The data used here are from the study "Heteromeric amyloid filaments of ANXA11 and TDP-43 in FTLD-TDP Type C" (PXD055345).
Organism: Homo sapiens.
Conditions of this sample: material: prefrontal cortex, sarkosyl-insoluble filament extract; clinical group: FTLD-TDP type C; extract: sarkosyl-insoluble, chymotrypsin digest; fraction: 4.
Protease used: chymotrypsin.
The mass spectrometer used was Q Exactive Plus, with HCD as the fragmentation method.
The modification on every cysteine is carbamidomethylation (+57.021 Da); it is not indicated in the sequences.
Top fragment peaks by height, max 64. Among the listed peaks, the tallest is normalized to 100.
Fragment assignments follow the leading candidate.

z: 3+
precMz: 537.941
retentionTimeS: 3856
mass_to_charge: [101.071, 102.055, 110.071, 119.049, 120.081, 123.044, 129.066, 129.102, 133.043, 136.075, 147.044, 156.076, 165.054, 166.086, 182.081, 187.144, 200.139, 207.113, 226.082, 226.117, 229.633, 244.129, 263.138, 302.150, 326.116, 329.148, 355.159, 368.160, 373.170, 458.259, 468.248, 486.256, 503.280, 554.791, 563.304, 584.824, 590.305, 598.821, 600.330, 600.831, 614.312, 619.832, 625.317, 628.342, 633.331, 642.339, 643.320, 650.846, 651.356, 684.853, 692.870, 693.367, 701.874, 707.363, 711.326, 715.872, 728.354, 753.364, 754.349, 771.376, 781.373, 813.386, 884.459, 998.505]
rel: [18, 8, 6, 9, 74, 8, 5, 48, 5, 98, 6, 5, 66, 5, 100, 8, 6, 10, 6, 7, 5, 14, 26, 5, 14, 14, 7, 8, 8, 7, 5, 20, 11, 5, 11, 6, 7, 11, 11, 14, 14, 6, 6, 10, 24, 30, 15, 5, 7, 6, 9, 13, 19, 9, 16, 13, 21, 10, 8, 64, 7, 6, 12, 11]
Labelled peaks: {"101.071": "imm. Q", "102.055": "imm. E", "120.081": "imm. F", "136.075": "imm. Y", "182.081": "y1", "226.117": "b2-H2O", "244.129": "b2", "329.148": "y2", "355.159": "b3-H2O", "373.170": "b3", "458.259": "a4", "468.248": "b4-H2O", "486.256": "b4", "554.791": "b9-NH3^2", "563.304": "b9^2", "590.305": "b10-NH3^2", "598.821": "b10^2", "614.312": "b5", "633.331": "b11-H2O^2", "642.339": "b11^2", "643.320": "y5", "684.853": "y11^2", "707.363": "b12-NH3^2", "711.326": "b6-NH3", "715.872": "b12^2", "728.354": "b6", "753.364": "y6-H2O", "754.349": "y6-NH3", "771.376": "y6", "884.459": "y7", "998.505": "y8"}
Likeliest peptide: KDEIQNIQRASFY
Posterior probability: 99%
Elemental formula: C71H110N20O23
Monoisotopic mass: 1610.8053 Da
Explained intensity: 64%
Bond coverage: 11 of 12
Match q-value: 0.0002
Order not fixed by the main ion series: K1-D2